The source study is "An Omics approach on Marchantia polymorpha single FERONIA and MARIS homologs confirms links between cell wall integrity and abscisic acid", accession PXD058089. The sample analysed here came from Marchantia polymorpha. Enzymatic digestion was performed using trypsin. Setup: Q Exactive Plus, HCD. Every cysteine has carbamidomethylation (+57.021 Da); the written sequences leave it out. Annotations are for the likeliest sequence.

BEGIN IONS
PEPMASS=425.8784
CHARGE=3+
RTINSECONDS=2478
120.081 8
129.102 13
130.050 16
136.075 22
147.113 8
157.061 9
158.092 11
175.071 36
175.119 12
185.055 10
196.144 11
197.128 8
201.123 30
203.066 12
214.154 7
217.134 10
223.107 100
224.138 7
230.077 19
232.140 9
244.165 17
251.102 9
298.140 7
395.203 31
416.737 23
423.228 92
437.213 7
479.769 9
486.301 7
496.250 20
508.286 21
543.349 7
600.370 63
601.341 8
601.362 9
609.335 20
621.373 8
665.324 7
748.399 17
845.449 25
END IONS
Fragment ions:
y1	147.113
y2	244.165
y4	486.301
y6	748.399
y7	845.449
y7++	423.228
y8++	479.769
b2	203.066
y1-H2O	129.102
b2-H2O	185.055
a2	175.071
immonium F	120.081
Peptide candidates: {"DSDIPFDKNPK": "firm"}
Modified residues: none
Mass error: -0.7 ppm